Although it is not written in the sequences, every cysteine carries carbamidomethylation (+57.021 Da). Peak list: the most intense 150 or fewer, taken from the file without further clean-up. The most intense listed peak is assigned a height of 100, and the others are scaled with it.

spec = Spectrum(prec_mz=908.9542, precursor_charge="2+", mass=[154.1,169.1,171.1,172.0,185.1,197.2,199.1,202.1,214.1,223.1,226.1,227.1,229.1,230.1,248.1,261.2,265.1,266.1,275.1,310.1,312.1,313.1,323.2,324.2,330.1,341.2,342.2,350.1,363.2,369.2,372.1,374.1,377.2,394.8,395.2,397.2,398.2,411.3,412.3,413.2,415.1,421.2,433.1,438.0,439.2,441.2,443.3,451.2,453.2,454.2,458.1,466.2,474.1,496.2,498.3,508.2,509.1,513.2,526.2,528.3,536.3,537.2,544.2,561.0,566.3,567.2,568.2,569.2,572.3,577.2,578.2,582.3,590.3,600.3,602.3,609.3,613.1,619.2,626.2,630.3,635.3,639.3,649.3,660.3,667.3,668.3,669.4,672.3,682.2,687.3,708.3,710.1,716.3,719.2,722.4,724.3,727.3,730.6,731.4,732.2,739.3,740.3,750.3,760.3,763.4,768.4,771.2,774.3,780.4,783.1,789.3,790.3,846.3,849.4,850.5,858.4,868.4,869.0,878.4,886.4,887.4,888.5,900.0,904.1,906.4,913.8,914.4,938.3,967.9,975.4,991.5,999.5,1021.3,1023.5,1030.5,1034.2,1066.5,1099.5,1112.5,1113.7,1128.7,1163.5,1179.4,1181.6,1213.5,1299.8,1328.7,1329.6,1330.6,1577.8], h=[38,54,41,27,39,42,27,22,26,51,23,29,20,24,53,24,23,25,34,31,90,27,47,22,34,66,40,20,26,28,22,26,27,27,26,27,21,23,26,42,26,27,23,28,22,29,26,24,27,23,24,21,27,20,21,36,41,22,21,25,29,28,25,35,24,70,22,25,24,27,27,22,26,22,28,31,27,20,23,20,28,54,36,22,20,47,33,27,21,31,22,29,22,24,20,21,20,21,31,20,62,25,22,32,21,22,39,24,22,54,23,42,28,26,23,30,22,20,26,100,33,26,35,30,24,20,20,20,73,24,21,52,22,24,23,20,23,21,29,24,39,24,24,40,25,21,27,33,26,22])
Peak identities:
- y2+, 248.1
- y3+, 363.2
- y5+, 567.2
- y6+, 668.3
- y7+, 739.3
- y8+, 886.4
- y9+, 999.5
- y10+, 1112.5
- y11+, 1213.5
- y12+, 1328.7
- y2-H2O+, 230.1
- y8-H2O+, 868.4
- b2-H2O+, 275.1
- b3-H2O+, 372.1
- b6-H2O+, 687.3
- a2+, 265.1
- a7+, 790.3
- precursor-H2O++, 900.0
- y5+ 13C, 568.2
- y7+ 13C, 740.3
- y8+ 13C, 887.4
- y10+ 13C, 1113.7
Candidate: EYPVDTLIFATGFDTK, probability 90%
Mods: none | Molecular formula: C85H125N17O27 | Theoretical neutral mass: 1815.8931 Da | Matched intensity: 19% | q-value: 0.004 | From protein: Putative flavin-binding monooxygenase (Tery_3824, Q10Y06) | Position in protein: 336-351 | Organism: Trichodesmium erythraeum

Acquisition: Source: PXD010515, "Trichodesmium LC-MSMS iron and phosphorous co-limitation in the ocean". The origin of the sample is Trichodesmium erythraeum IMS101. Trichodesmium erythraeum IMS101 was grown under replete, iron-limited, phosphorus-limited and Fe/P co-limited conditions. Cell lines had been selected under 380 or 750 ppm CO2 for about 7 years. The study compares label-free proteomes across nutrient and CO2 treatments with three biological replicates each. Experimental condition: strain: IMS101. The protein sample was treated with trypsin for digestion. Instrument for these spectra: Orbitrap Fusion. Fragment m/z values are accurate only to about 0.5.